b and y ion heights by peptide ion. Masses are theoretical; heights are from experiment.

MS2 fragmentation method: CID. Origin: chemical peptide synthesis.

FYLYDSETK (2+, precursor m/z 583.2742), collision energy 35
pico 248.1605 intens. 34 (y2)
pico 290.1347 intens. 1 (y5^2)
pico 311.1390 intens. 386 (b2)
pico 371.6663 intens. 3 (y6^2)
pico 377.2031 intens. 8 (y3)
pico 424.2231 intens. 159 (b3)
pico 428.2083 intens. 20 (y7^2)
pico 464.2351 intens. 65 (y4)
pico 509.7400 intens. 15 (y8^2)
pico 579.2620 intens. 8 (y5)
pico 587.2864 intens. 1 (b4)
pico 702.3134 intens. 30 (b5)
pico 742.3254 intens. 506 (y6)
pico 789.3454 intens. 5 (b6)
pico 855.4094 intens. 999 (y7)
pico 918.3880 intens. 19 (b7)
pico 1018.4728 intens. 37 (y8)
pico 1019.4357 intens. 30 (b8)

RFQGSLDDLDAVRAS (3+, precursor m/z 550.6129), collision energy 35
pico 177.0870 intens. 43 (y2)
pico 245.1321 intens. 3 (b4^2)
pico 252.1505 intens. 12 (y5^2)
pico 288.6481 intens. 5 (b5^2)
pico 304.1768 intens. 16 (b2)
pico 309.6639 intens. 39 (y6^2)
pico 333.1881 intens. 495 (y3)
pico 345.1901 intens. 30 (b6^2)
pico 366.2060 intens. 51 (y7^2)
pico 402.7036 intens. 33 (b7^2)
pico 423.7194 intens. 21 (y8^2)
pico 432.2354 intens. 580 (b3)
pico 432.2565 intens. 580 (y4)
pico 460.2170 intens. 157 (b8^2)
pico 481.2329 intens. 30 (y9^2)
pico 489.2568 intens. 31 (b4)
pico 503.2936 intens. 535 (y5)
pico 516.7591 intens. 746 (b9^2)
pico 537.7749 intens. 29 (y10^2)
pico 574.2725 intens. 646 (b10^2)
pico 576.2889 intens. 62 (b5)
pico 581.2910 intens. 1 (y11^2)
pico 609.7911 intens. 608 (b11^2)
pico 609.8017 intens. 608 (y12^2)
pico 618.3206 intens. 820 (y6)
pico 659.3253 intens. 535 (b12^2)
pico 673.8309 intens. 7 (y13^2)
pico 689.3729 intens. 72 (b6)
pico 731.4046 intens. 32 (y7)
pico 737.3759 intens. 999 (b13^2)
pico 747.3652 intens. 4 (y14^2)
pico 772.8944 intens. 759 (b14^2)
pico 804.3999 intens. 60 (b7)
pico 846.4316 intens. 21 (y8)
pico 919.4268 intens. 239 (b8)
pico 961.4585 intens. 15 (y9)
pico 1032.5109 intens. 21 (b9)
pico 1074.5426 intens. 1 (y10)
pico 1147.5378 intens. 9 (b10)
pico 1218.5750 intens. 12 (b11)
pico 1218.5961 intens. 12 (y12)

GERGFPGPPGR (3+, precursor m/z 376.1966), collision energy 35
pico 116.5738 intens. 2 (y2^2)
pico 165.1002 intens. 6 (y3^2)
pico 172.0899 intens. 2 (b3^2)
pico 175.1190 intens. 32 (y1)
pico 187.0713 intens. 471 (b2)
pico 200.6006 intens. 5 (b4^2)
pico 213.6266 intens. 440 (y4^2)
pico 232.1404 intens. 12 (y2)
pico 242.1373 intens. 23 (y5^2)
pico 274.1348 intens. 66 (b5^2)
pico 290.6637 intens. 735 (y6^2)
pico 322.6612 intens. 291 (b6^2)
pico 329.1932 intens. 434 (y3)
pico 343.1725 intens. 138 (b3)
pico 351.1719 intens. 999 (b7^2)
pico 392.7086 intens. 8 (y8^2)
pico 399.6983 intens. 365 (b8^2)
pico 400.1939 intens. 175 (b4)
pico 426.2459 intens. 544 (y4)
pico 448.2247 intens. 102 (b9^2)
pico 470.7592 intens. 43 (y9^2)
pico 476.7354 intens. 35 (b10^2)
pico 483.2674 intens. 230 (y5)
pico 535.2805 intens. 15 (y10^2)
pico 547.2623 intens. 388 (b5)
pico 580.3202 intens. 73 (y6)
pico 644.3151 intens. 5 (b6)
pico 701.3365 intens. 226 (b7)
pico 727.3886 intens. 54 (y7)
pico 784.4100 intens. 9 (y8)
pico 798.3893 intens. 1 (b8)

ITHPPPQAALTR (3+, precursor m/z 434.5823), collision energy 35
pico 175.1190 intens. 40 (y1)
pico 195.1290 intens. 15 (y3^2)
pico 215.1390 intens. 90 (b2)
pico 225.1290 intens. 3 (b4^2)
pico 230.6475 intens. 37 (y4^2)
pico 266.1661 intens. 106 (y5^2)
pico 273.6554 intens. 27 (b5^2)
pico 276.1666 intens. 162 (y2)
pico 322.1818 intens. 71 (b6^2)
pico 352.1979 intens. 120 (b3)
pico 378.7218 intens. 60 (y7^2)
pico 386.2110 intens. 798 (b7^2)
pico 389.2507 intens. 594 (y3)
pico 421.7296 intens. 769 (b8^2)
pico 427.2481 intens. 43 (y8^2)
pico 449.2507 intens. 33 (b4)
pico 457.2481 intens. 324 (b9^2)
pico 460.2878 intens. 573 (y4)
pico 475.7745 intens. 331 (y9^2)
pico 513.7902 intens. 108 (b10^2)
pico 531.3250 intens. 999 (y5)
pico 544.3040 intens. 97 (y10^2)
pico 546.3035 intens. 88 (b5)
pico 564.3140 intens. 46 (b11^2)
pico 594.8278 intens. 139 (y11^2)
pico 643.3562 intens. 37 (b6)
pico 659.3835 intens. 93 (y6)
pico 756.4363 intens. 5 (y7)
pico 771.4148 intens. 114 (b7)
pico 842.4519 intens. 44 (b8)
pico 853.4890 intens. 2 (y8)
pico 913.4890 intens. 13 (b9)
pico 950.5418 intens. 3 (y9)

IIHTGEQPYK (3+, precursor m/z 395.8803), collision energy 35
pico 147.1128 intens. 96 (y1)
pico 204.1181 intens. 118 (y3^2)
pico 227.1754 intens. 61 (b2)
pico 233.1446 intens. 126 (b4^2)
pico 268.1474 intens. 75 (y4^2)
pico 310.1761 intens. 89 (y2)
pico 326.1767 intens. 328 (b6^2)
pico 332.6687 intens. 81 (y5^2)
pico 361.1794 intens. 95 (y6^2)
pico 364.2343 intens. 113 (b3)
pico 390.2060 intens. 999 (b7^2)
pico 407.2289 intens. 830 (y3)
pico 411.7032 intens. 49 (y7^2)
pico 438.7323 intens. 32 (b8^2)
pico 465.2820 intens. 49 (b4)
pico 480.2327 intens. 109 (y8^2)
pico 520.2640 intens. 129 (b9^2)
pico 522.3035 intens. 90 (b5)
pico 535.2875 intens. 105 (y4)
pico 536.7747 intens. 211 (y9^2)
pico 651.3461 intens. 78 (b6)
pico 664.3301 intens. 17 (y5)
pico 721.3515 intens. 14 (y6)
pico 779.4046 intens. 59 (b7)
pico 822.3992 intens. 8 (y7)